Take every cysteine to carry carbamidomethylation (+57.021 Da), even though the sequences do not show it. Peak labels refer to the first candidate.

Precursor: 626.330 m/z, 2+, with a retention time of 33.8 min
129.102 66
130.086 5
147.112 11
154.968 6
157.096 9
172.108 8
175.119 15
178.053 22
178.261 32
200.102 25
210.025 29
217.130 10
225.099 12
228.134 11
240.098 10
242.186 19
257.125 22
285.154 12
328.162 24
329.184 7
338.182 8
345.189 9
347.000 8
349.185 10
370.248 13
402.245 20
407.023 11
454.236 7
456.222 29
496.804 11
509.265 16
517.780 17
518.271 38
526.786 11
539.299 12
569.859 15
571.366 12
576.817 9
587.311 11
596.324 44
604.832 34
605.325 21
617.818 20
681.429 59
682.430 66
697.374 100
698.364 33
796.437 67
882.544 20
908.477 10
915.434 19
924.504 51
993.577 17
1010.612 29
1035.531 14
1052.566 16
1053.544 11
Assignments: [(172.11, "a2"), (175.12, "y1"), (200.10, "b2"), (228.13, "VQ internal"), (257.13, "QQ internal"), (328.16, "b3"), (329.18, "QVT internal"), (349.19, "y7^2"), (402.25, "y4"), (454.24, "y9-17^2"), (456.22, "b4"), (517.78, "y10-18^2"), (518.27, "y10-17^2"), (526.79, "y10^2"), (539.30, "y5"), (596.32, "y6"), (617.82, "p-17^2"), (697.37, "y7"), (796.44, "y8"), (924.50, "y9"), (1035.53, "y10-17"), (1052.57, "y10")]
Leading candidate: (carb)-GVQQVTGHGGLR
Est. probability: 0.85
Alternative assignments: -
PTMs: carbamylation on the N-terminus
Monoisotopic mass: 1250.6480 Da
Matched intensity: 45%
Backbone bonds with an ion: 8 of 11
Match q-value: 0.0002
Protein's organism: Mus musculus
Observed mass: 1250.645 Da

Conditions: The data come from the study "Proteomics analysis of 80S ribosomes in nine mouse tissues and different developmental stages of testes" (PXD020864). Sampled organism(s): Mus musculus. Conditions of this sample: material: liver; time: adult; extract: 80S ribosome (monosome) proteins. Proteins were cut into peptides with trypsin. Spectra were recorded on Orbitrap Fusion Lumos using HCD fragmentation.